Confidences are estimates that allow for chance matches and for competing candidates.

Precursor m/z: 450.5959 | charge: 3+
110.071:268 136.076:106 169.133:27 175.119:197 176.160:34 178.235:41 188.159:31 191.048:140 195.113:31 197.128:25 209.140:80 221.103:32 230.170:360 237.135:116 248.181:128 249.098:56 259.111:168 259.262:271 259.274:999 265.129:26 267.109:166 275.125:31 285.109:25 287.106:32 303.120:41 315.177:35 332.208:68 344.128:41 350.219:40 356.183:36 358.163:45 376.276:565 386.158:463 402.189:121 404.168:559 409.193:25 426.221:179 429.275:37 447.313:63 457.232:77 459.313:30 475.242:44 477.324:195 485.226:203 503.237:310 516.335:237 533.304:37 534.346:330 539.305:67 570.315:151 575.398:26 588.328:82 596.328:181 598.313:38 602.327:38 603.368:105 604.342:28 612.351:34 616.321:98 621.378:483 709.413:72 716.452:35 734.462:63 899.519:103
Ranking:
- EHHVILSGTK(+229.16) (99%)
Mods: a TMT 6/10/11-plex tag on K10 | Formula: C57[13C]4H101N16[15N]O17 | Monoisotopic mass: 1348.7666 Da | Precursor mass error: -0.5 ppm | Matched intensity: 56% | Species: Bacillus subtilis | Residues the ladder does not order: E1-H2
Ion assignments: 110.071 [H immonium] | 209.140 [internal HV-CO] | 230.170 [tag ion] | 237.135 [internal HV] | 249.098 [b2-H2O] | 267.109 [b2] | 275.125 [internal HH] | 350.219 [internal HVI] | 376.276 [y1] | 386.158 [b3-H2O] | 404.168 [b3] | 459.313 [y2-H2O] | 475.242 [a4] | 477.324 [y2] | 485.226 [b4-H2O] | 503.237 [b4] | 516.335 [y3-H2O] | 534.346 [y3] | 588.328 [a5] | 598.313 [b5-H2O] | 603.368 [y4-H2O] | 616.321 [b5] | 621.378 [y4] | 716.452 [y5-H2O] | 734.462 [y5]

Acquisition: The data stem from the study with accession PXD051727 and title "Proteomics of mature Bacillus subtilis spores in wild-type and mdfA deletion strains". The sample derives from Bacillus subtilis PY79. Experimental condition: strain: PY79; material: mature spores; extract: high pH reversed-phase peptide fraction; fraction: 2. The peptides come from proteins digested with trypsin. Spectra from Orbitrap Fusion.